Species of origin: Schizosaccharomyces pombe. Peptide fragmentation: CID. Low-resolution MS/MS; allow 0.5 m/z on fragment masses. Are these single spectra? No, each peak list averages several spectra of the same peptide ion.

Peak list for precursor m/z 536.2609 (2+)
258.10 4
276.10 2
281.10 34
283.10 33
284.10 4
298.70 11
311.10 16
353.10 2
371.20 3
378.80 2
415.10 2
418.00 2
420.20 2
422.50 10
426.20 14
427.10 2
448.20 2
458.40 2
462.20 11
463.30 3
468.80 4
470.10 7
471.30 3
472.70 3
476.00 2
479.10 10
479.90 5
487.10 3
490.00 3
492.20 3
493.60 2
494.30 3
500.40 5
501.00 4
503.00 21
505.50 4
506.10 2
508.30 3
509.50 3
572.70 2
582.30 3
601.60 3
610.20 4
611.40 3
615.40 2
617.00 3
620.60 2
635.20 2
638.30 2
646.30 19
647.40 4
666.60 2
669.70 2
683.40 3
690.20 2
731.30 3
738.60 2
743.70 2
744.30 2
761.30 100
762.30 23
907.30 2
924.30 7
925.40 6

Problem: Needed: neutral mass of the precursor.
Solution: The neutral mass is 1070.507 Da, from (m/z − 1.00728) × 2.

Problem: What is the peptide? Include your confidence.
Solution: FYDLAWEK (prob. 99%)

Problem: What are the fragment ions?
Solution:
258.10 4 none
276.10 2 y2
281.10 34 none
283.10 33 a2
284.10 4 none
298.70 11 none
311.10 16 b2
353.10 2 none
371.20 3 none
378.80 2 none
415.10 2 none
418.00 2 none
420.20 2 none
422.50 10 none
426.20 14 b3
427.10 2 b3 iso1
448.20 2 none
458.40 2 none
462.20 11 y3
463.30 3 y3 iso1
468.80 4 none
470.10 7 none
471.30 3 none
472.70 3 none
476.00 2 none
479.10 10 none
479.90 5 none
487.10 3 none
490.00 3 none
492.20 3 none
493.60 2 none
494.30 3 none
500.40 5 none
501.00 4 none
503.00 21 none
505.50 4 none
506.10 2 none
508.30 3 none
509.50 3 none
572.70 2 none
582.30 3 a5
601.60 3 none
610.20 4 b5
611.40 3 none
615.40 2 none
617.00 3 none
620.60 2 none
635.20 2 none
638.30 2 none
646.30 19 y5
647.40 4 y5 iso1
666.60 2 none
669.70 2 none
683.40 3 none
690.20 2 none
731.30 3 none
738.60 2 none
743.70 2 none
744.30 2 y6-NH3
761.30 100 y6
762.30 23 y6 iso1
907.30 2 none
924.30 7 none
925.40 6 b7

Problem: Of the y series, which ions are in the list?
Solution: y2, y3, y5 and y6.